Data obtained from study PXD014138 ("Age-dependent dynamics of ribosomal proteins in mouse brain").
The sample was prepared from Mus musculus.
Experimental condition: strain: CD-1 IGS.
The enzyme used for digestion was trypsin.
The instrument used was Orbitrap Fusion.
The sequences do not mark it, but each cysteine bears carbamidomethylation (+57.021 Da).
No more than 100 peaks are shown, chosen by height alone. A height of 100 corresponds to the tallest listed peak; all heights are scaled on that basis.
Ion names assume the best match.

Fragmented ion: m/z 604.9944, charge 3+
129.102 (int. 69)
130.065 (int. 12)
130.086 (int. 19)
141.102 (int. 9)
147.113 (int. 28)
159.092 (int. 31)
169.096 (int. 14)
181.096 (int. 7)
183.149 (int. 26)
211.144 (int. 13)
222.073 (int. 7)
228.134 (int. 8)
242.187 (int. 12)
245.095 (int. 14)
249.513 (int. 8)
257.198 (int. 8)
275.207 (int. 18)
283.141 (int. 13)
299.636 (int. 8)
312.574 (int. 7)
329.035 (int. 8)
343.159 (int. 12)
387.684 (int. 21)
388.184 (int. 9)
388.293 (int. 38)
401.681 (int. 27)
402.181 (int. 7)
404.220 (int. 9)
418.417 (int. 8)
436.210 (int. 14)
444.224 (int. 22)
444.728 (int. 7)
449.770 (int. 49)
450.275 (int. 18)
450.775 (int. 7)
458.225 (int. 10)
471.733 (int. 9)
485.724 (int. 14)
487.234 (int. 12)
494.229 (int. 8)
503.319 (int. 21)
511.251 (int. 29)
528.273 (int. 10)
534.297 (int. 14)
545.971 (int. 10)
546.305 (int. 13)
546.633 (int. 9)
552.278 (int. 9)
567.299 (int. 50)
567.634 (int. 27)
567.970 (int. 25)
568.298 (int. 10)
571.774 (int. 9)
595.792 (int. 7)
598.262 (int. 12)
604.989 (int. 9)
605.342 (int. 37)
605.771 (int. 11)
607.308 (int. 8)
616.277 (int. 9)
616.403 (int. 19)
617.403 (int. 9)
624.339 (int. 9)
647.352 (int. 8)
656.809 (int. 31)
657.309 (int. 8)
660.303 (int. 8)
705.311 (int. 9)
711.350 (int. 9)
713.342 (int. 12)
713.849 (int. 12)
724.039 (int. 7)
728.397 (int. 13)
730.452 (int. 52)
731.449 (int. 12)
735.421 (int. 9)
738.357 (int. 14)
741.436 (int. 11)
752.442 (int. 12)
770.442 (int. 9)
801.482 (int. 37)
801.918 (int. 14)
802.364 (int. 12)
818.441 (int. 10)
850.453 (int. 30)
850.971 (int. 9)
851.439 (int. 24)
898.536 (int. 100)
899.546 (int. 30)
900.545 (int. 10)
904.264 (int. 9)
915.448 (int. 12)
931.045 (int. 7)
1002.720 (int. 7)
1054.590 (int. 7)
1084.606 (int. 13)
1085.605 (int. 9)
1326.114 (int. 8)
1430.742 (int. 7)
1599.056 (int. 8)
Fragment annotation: y1 +K = 147.11, y2 +K = 275.21, y3 +L = 388.29, y4 +D = 503.32, y5 +L = 616.40, y6 +N = 730.45, y7 +A = 801.48, y8 +P = 898.54, y8^2+ = 449.77, y9 +W = 1084.61, y12^2+ +NKE = 728.40, y13^2+ +M[Oxidation] = 801.92, y14^2+ +P = 850.45, y14^3+ = 567.30, b2 +LP = 211.14, b7 = 915.45, b7^2+ = 458.23, b12^2+ = 713.34, y1-18 = 129.10, y1-17 = 130.09, y2-18 = 257.20, y9-17^2+ = 534.30, y14-64^2+ = 818.44, b6-18 = 711.35, b7-64 = 851.44, a2 = 183.15, int PA-28 = 141.10, int PA = 169.10, int NL = 228.13, int LK = 242.19, int PM[Oxidation] = 245.10, int PAN = 283.14, int NLD = 343.16, int KEW = 444.22, int PM[Oxidation]NK = 487.23, int PANLD = 511.25, int PM[Oxidation]NKE = 616.28, int PANLDL = 624.34, immonium W = 159.09, y8^2+ isotope = 450.28, y8^2+ 2nd isotope = 450.78, y14^3+ isotope = 567.63, y14^3+ 2nd isotope = 567.97, y5 isotope = 617.40, b12^2+ isotope = 713.85, y6 isotope = 731.45, y8 isotope = 899.55, y8 2nd isotope = 900.55, y9 isotope = 1085.61
Possible identities:
1. LPM[Oxidation]NKEWPANLDLKK 0.99
PTMs: oxidation on M3
Molecular formula: C82H133N21O23S
Species: Mus musculus
Order taken from the database: N4-E6